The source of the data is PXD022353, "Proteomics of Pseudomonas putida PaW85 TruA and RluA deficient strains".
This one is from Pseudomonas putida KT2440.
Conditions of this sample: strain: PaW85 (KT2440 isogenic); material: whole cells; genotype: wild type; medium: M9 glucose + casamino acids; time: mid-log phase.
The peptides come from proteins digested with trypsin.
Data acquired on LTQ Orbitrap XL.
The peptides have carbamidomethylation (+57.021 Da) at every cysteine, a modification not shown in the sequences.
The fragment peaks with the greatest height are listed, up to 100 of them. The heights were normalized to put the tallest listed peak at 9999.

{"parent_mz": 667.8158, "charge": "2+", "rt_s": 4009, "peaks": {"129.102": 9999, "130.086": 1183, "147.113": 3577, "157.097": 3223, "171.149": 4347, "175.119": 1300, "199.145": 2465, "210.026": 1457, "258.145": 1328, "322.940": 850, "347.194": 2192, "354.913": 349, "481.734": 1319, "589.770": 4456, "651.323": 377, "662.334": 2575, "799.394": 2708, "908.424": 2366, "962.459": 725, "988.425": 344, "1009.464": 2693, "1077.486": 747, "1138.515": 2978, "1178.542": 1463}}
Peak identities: 129.10 is a2, 130.09 is y1-NH3, 147.11 is y1, 157.10 is b2, 258.15 is b3, 347.19 is y3, 481.73 is y8(2+), 589.77 is y10(2+), 662.33 is y6, 799.39 is y7, 962.46 is y8, 1077.49 is y9, 1178.54 is y10
Sequence: GVTDYHSLDAEK
Certainty: 99%
Calculated mass: 1333.6150 Da
Precursor error: +1.5 ppm
Explained intensity: 65%
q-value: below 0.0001
Organism: Pseudomonas putida
Precursor neutral mass: 1333.617 Da
Residues the ladder does not order: G1-V2, S7-D9, A10-E11